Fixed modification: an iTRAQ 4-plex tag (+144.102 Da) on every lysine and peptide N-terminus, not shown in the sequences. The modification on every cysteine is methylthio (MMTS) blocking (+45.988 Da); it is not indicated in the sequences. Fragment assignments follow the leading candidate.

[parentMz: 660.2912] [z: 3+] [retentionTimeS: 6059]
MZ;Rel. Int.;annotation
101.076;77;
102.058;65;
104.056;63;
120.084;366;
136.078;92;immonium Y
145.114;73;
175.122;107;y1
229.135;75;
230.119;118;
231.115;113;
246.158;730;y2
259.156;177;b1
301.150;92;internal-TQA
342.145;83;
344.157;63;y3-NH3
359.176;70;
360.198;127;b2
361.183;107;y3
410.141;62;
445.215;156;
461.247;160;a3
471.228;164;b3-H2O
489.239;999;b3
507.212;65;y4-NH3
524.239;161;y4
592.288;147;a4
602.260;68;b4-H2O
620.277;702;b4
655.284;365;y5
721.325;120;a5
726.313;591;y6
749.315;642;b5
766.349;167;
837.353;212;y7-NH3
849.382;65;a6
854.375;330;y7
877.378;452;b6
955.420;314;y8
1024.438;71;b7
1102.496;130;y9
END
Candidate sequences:
* NTEMEQFTQAMYDAR - very strong
Modifications: only the fixed ones; Monoisotopic mass: 1977.8682 Da; Matched intensity: 83%; Backbone bonds with an ion: 14 of 14; Neutral mass: 1977.852 Da; Order not shown by the fragments: none

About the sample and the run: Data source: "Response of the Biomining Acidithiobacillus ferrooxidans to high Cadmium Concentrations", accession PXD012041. The sample was obtained from Acidithiobacillus ferrooxidans ATCC 53993. Conditions of this sample: strain: ATCC 53993; material: cells; itraq mix: control (114), adapted to 100 mM CdSO4 (115), 60 min shock in 75 mM CdSO4 (116). Cleaved with trypsin. These spectra were measured on TripleTOF 5600.